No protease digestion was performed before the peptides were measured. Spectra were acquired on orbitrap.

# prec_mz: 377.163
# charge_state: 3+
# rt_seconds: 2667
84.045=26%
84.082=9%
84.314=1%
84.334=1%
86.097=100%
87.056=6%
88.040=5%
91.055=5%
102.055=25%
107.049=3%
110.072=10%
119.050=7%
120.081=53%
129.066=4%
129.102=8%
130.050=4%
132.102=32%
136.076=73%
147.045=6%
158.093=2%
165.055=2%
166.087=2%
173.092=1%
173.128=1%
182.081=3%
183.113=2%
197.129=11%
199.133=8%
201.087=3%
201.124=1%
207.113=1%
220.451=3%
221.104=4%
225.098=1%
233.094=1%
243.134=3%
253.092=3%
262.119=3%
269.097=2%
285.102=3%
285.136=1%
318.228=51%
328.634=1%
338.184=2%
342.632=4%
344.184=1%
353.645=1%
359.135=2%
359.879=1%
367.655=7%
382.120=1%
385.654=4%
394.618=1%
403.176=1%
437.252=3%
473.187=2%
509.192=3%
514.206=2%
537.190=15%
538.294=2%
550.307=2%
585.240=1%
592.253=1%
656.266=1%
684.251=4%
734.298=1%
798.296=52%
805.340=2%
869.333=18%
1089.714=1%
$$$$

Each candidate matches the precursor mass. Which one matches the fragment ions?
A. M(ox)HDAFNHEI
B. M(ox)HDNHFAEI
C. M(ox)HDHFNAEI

The peptide is M(ox)HDHFNAEI (C). The counts of b and y ions that match are 3 for A, 4 for B and 8 for C.

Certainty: very high
Fragment matches:
  84.045 imm(E-H2O)
  86.097 imm(L/I)
  87.056 imm(N)
  88.040 imm(D)
  102.055 imm(E)
  110.072 imm(H)
  120.081 imm(F)
  132.102 y1+
  173.092 internal-AE-CO
  201.087 internal-AE
  221.104 b2-CH4SO+
  225.098 internal-HD-CO
  243.134 y2-H2O+
  253.092 internal-HD
  262.119 internal-FN
  269.097 b4++
  285.102 b2+
  285.136 internal-HF
  342.632 b5++
  382.120 b3-H2O+
  473.187 b4-CH4SO+
  509.192 a4+
  514.206 internal-DHFN
  537.190 b4+
  656.266 a5+
  684.251 b5+
  734.298 b6-CH4SO+
  798.296 b6+
  805.340 b7-CH4SO+
  869.333 b7+